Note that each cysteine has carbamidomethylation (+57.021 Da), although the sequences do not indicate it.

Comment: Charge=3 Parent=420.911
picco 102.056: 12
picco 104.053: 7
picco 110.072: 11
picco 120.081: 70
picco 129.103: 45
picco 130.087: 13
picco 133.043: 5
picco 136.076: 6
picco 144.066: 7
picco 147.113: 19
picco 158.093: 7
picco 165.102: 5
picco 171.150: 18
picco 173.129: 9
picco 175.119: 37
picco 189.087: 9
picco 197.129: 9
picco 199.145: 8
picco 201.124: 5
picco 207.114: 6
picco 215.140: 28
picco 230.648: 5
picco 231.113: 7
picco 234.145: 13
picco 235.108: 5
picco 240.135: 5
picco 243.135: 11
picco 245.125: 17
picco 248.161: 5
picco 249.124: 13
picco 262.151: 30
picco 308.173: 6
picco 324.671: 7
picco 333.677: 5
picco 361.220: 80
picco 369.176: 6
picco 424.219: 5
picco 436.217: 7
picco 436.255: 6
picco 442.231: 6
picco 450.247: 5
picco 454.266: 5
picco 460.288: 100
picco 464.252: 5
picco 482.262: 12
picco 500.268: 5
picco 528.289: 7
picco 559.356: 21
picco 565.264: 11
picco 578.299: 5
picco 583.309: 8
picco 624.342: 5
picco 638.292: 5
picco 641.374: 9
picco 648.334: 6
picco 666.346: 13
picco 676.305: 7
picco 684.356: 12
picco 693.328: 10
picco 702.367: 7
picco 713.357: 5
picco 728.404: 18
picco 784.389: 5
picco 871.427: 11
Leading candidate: EIKETTVVVSR
Chance of being right: 99%
Close rivals: n/a
Chemical formula: C54H97N15O19
Explained intensity: 50%
Backbone bonds with an ion: 7 of 10
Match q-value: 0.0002
Source protein: Alpha-adducin-like (LOC116296815, A0A6P8HWJ8)
Location: 507-517
Measured neutral mass: 1259.711 Da
Order not shown by the fragments: E1-I2, K3-E4
Matched peaks:
175.119  y1
262.151  y2
361.220  y3
460.288  y4
230.648  y4 2+
559.356  y5
243.135  b2
500.268  b4
702.367  b6
158.093  y1-NH3
245.125  y2-NH3
482.262  b4-H2O
583.309  b5-H2O
684.356  b6-H2O
102.056  a1
215.140  a2
171.150  internal VV-CO
173.129  internal TV-CO
199.145  internal VV
201.124  internal TV

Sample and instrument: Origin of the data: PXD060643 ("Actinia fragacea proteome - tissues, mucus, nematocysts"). In terms of species, the sample is from Actinia fragacea. Digested with trypsin. Note that the data were acquired on Q Exactive HF with HCD fragmentation.